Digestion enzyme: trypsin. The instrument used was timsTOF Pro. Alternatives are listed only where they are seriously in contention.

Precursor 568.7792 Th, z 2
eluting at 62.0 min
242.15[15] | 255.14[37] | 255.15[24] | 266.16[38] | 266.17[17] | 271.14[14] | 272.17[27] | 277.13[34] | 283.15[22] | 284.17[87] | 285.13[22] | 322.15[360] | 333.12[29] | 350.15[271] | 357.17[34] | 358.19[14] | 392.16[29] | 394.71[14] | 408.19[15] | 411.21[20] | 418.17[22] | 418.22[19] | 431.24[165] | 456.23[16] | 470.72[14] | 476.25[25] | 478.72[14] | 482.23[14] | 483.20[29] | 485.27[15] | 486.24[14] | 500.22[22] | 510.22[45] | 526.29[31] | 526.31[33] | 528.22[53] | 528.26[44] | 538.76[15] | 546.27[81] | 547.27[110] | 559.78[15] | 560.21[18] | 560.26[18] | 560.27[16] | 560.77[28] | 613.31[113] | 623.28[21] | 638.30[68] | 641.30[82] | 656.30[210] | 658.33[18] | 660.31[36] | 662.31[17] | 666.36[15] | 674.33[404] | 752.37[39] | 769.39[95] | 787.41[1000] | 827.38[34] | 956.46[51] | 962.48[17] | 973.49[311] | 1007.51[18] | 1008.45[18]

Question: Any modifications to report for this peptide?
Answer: No modification to report.

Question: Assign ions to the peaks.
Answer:
242.15	internal-LQ
266.16	y2-18
284.17	y2
322.15	a2
350.15	b2
357.17	internal-LQD
431.24	y3
528.22	internal-QDFH
528.26	y4-18
546.27	y4
559.78	precursor-18(2+)
560.27	precursor-17(2+)
674.33	y5
769.39	y6-18
787.41	y6
956.46	y7-17
973.49	y7

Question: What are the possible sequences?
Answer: YWLQDFHK
Estimated probability: 99%

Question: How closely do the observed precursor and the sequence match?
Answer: The calculated m/z is 568.7798, so the error is -1.1 ppm.